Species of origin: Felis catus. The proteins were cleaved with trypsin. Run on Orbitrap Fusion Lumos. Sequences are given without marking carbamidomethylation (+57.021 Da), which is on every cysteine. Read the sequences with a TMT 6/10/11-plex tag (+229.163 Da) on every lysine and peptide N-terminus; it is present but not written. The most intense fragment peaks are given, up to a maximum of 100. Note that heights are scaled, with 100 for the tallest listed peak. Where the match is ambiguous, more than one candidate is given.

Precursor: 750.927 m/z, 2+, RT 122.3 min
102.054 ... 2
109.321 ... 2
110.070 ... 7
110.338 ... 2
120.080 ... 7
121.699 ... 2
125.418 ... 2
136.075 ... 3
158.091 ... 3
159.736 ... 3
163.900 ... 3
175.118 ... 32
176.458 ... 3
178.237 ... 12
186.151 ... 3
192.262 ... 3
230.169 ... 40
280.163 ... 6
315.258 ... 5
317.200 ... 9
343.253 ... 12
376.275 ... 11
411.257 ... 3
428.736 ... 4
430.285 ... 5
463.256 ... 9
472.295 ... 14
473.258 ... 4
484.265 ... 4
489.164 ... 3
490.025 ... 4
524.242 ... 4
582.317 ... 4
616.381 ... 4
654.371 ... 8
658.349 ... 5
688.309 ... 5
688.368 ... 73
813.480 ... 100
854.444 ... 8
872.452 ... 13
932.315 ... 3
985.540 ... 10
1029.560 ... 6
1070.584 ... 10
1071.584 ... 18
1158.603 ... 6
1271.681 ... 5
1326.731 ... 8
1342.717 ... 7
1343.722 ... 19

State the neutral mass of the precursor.
Taking the proton mass 1.00728 off the m/z and then multiplying by 2 gives 1499.839 Da.

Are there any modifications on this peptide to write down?
No reportable modification.

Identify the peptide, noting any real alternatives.
LETDPSIILDR (prob. 0.99)

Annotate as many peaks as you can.
102.054 immonium E, 158.091 y1-NH3, 175.118 y1, 230.169 intact tag, 315.258 a1, 343.253 b1, 411.257 internal-PSII, 472.295 b2, 688.368 b4, 813.480 y7, 854.444 b6-H2O, 872.452 b6, 985.540 b7, 1029.560 y9, 1158.603 y10, 1326.731 b10

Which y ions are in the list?
y1, y7, y9 and y10.